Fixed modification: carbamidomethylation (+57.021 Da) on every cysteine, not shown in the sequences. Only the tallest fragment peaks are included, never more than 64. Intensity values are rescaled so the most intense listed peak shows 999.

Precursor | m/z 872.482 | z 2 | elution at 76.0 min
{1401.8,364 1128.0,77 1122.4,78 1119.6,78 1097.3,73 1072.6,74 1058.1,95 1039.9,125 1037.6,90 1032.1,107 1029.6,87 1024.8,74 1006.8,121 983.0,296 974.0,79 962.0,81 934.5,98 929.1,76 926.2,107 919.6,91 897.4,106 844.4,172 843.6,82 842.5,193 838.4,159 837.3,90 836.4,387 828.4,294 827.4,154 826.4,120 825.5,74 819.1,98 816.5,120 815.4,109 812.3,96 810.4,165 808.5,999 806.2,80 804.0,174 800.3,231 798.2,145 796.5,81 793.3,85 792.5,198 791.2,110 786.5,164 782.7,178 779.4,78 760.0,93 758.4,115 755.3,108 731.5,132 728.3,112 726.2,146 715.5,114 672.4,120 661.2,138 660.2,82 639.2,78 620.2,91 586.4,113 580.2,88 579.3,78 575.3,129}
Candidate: (+27.99)-LLIYLASNLESGVPAR (weak)
Neutral mass: 1742.949 Da
Matched peaks: 586.4 (y_6), 828.4 (y_8), 1401.8 (b_13), 810.4 (y_8-H2O), 715.5 (b_6 or y_7), 1029.6 (y_10 or b_9)

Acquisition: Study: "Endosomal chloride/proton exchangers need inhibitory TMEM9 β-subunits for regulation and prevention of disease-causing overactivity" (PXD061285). This sample is of Mus musculus origin. Brain membranes solubilized in ComplexioLyte 47, antibody affinity purification on magnetic beads, short SDS-PAGE, gel cut into >50 and <50 kDa sections, in-gel trypsin digestion; nano-C18 LC, Orbitrap Elite positive mode, CID top-10 DDA. Proteins were proteolysed with trypsin. Acquisition details: instrument LTQ Orbitrap Elite, fragmentation CID. MS2 resolution: low (0.5 m/z tolerance).